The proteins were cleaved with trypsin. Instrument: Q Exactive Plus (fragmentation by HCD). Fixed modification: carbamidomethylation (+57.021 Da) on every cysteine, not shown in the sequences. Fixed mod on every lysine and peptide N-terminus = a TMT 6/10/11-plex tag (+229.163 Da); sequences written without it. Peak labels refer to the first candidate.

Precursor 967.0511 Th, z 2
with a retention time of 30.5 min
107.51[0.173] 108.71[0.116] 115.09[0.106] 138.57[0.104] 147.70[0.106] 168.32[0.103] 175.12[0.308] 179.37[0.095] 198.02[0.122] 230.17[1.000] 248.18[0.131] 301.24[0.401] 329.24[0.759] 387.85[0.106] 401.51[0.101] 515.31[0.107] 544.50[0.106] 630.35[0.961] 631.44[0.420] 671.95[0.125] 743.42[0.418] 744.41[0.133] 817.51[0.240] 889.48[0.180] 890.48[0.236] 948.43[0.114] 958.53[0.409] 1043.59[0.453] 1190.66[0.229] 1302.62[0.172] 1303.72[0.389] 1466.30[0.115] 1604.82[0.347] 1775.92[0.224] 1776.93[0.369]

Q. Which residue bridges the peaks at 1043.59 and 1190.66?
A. Subtraction gives 147.07, which matches the residue mass of phenylalanine (F) (147.07).

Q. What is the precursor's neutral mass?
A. The expression (m/z − 1.00728) × 2 evaluates to 1932.088 Da.

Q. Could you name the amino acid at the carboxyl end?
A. R, that is, arginine.

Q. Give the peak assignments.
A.
  175.12 y1
  631.44 y3
  817.51 y5
  1043.59 y7
  1190.66 y8
  1604.82 y11
  329.24 b1
  515.31 b2
  630.35 b3
  743.42 b4
  890.48 b5
  1302.62 b9
  301.24 a1
  958.53 prec-NH3++
  230.17 tag ion

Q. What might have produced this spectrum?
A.
  VWDLFPEADKVR - almost certain, 99%